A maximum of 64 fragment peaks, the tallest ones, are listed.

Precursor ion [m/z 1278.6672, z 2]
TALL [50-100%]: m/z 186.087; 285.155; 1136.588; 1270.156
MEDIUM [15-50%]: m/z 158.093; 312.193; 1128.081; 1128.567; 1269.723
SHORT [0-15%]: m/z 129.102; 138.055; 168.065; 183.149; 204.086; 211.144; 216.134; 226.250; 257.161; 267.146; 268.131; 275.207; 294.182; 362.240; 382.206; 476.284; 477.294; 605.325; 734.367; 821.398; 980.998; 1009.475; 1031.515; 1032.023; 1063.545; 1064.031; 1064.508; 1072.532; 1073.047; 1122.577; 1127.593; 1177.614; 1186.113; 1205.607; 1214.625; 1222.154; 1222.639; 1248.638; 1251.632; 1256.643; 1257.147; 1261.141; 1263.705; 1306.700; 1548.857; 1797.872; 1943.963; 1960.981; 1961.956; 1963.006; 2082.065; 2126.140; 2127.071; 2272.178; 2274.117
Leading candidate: NAVPITPTLNREQLSTSEENSKK
Confidence: secure, 99%
Modified residues: none
Monoisotopic mass: 2555.3191 Da
Explained intensity: 72%
Bond coverage: 15 of 22
Species: Bos taurus
Precursor neutral mass: 2555.320 Da
Interpreted peaks:
- y1-H2O, 129.102
- a2, 158.093
- internal-PI-CO, 183.149
- b2, 186.087
- internal-PI, 211.144
- internal-SK, 216.134
- a3, 257.161
- b3-H2O, 267.146
- b3-NH3, 268.131
- y2, 275.207
- b3, 285.155
- internal-PIT-H2O, 294.182
- internal-PIT, 312.193
- y3, 362.240
- b4, 382.206
- y4, 476.284
- y5, 605.325
- y6, 734.367
- y7, 821.398
- y17²⁺, 980.998
- y9, 1009.475
- y18²⁺, 1031.515
- b19-H2O²⁺, 1032.023
- y10, 1122.577
- y20-H2O²⁺, 1127.593
- y20-NH3²⁺, 1128.081
- y20²⁺, 1136.588
- y21-NH3²⁺, 1177.614
- y21²⁺, 1186.113
- b22²⁺, 1205.607
- precursor-NH3²⁺, 1270.156
- b12, 1306.700
- y17-NH3, 1943.963
- y17, 1960.981
- y20, 2272.178

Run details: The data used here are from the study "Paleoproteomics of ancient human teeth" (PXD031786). Derived from Homo sapiens. Protein cleavage by trypsin. Analysis was carried out on Orbitrap Exploris 480.